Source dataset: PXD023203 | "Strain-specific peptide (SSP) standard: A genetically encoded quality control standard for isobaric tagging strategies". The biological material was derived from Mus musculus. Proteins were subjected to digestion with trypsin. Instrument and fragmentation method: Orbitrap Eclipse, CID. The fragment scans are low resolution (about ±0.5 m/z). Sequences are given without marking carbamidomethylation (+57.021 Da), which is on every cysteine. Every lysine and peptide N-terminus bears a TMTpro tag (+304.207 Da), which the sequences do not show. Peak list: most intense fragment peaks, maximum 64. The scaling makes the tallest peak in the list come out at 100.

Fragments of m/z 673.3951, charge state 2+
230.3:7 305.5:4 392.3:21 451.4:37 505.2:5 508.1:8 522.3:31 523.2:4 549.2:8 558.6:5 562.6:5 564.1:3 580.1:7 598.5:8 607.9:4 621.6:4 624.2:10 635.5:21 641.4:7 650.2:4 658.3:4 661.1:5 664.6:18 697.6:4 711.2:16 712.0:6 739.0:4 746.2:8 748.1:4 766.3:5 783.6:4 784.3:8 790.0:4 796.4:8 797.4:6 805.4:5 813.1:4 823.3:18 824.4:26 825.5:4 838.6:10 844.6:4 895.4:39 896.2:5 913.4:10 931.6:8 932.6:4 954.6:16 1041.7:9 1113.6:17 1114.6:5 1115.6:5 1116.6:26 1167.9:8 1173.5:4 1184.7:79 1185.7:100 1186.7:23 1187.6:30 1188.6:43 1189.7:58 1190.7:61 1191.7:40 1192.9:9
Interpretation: SMGMLAK, confident, 99%
Modifications: only the fixed ones
Calculated mass: 1344.7755 Da
Bond coverage: 6 of 6
Source protein: Cytochrome P450 2C70 (Cyp2c70, Q91W64)
Taxon: Mus musculus
Marked peaks: 392.3: b1, 451.4: y1, 522.3: y2, 580.1: b3, 635.5: y3, 664.6: p-H2O++, 711.2: b4, 796.4: a5, 805.4: y5-H2O, 823.3: y5, 824.4: b5, 825.5: b5 isotope, 895.4: b6, 896.2: b6 isotope, 954.6: y6